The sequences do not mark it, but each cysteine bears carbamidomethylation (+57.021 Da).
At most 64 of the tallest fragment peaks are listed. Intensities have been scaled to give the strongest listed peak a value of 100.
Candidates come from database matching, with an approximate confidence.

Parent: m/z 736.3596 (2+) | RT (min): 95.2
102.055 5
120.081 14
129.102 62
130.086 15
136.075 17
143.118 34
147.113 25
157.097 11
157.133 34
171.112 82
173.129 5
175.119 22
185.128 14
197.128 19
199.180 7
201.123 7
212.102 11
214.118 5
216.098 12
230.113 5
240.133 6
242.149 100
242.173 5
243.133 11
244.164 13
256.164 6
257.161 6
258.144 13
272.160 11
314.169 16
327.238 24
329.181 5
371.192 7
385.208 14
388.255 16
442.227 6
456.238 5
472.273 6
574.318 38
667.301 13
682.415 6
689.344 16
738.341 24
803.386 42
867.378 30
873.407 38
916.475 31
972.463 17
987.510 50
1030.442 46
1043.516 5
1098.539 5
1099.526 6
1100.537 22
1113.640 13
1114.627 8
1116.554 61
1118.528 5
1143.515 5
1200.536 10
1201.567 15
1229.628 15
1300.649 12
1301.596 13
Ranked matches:
- VATGLYEAYEAER (prob. 99%)
Formula: C65H98N16O23
Monoisotopic mass: 1470.6991 Da
Precursor error: +3.8 ppm
Explained intensity: 28%
Backbone bonds with an ion: 8 of 12
Neutral mass: 1470.705 Da
Order not fixed by the main ion series: V1-A2, Y9-E12
Peak identities: y(1) (175.119), y(5) (667.301), y(6) (738.341), y(7) (867.378), y(8) (1030.442), y(9) (1143.515), y(10) (1200.536), y(11) (1301.596), b(2) (171.112), b(3) (272.160), b(4) (329.181), a(2) (143.118), a(3) (244.164), int(ATG-H2O) (212.102), int(ATG) (230.113), imm E (102.055), imm Y (136.075)
Further peaks fit a co-eluting peptide: VAAIEALNDGELQK/2 at m/z 735.89, with y(1) (147.113), b(3) (242.149), y(3) (388.255), y(5) (574.318), y(6) (689.344), y(7) (803.386), y(8) (916.475), y(9) (987.510), y(10) (1116.554), y(11) (1229.628)

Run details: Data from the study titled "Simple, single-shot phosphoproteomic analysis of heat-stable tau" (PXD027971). The study's record names Macaca mulatta and Rattus norvegicus. Experimental condition: material: dorsolateral prefrontal cortex; time: 19.5 years of age; age group: aged, low tau phosphorylation; extract: heat-stable fraction, total lysate (unenriched). Protease: trypsin. Instrument = Q Exactive.